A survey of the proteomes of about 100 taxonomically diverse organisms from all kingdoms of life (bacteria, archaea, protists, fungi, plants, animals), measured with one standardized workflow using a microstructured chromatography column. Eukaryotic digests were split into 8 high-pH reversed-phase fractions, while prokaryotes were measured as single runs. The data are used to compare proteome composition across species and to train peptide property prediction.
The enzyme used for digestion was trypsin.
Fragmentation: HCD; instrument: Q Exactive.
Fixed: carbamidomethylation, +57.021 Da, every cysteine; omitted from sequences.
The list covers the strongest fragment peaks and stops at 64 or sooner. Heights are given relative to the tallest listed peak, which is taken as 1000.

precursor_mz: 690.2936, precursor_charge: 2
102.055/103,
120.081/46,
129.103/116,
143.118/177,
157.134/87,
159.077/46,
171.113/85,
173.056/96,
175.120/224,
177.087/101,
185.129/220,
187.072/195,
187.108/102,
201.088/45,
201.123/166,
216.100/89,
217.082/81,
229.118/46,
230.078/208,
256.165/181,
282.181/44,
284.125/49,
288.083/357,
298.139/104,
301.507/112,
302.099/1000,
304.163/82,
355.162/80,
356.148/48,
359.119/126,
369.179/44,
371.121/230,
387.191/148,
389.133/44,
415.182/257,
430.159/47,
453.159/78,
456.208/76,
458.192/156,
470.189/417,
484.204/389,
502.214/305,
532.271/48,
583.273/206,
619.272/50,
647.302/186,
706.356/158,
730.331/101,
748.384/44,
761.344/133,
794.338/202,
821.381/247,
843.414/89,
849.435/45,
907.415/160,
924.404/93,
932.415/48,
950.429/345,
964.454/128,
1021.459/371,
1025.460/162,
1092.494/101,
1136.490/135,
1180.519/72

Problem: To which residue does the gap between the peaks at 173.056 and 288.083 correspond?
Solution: For a gap of 115.027, the match is aspartate (D), with residue mass 115.027.

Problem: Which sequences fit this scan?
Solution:
1. DGDAAEDTQ[Deamidated]AMVR, fairly high, 90%

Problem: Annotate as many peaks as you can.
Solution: 1021.459 (y9) | 288.083 (b3) | 950.429 (y8) | 821.381 (y7) | 175.120 (y1) | 706.356 (y6) | 359.119 (b4) | 102.055 (E immonium) | 1092.494 (y10) | 173.056 (b2) | 932.415 (y8-H2O) | 430.159 (b5)

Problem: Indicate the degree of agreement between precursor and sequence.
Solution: Theory gives m/z 690.2908; the error is then +4.0 ppm.

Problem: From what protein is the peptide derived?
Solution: ATP-dependent RNA helicase DDX54 (DDX54, A0A8V0ZFN9, Gallus gallus), residues 39 to 51.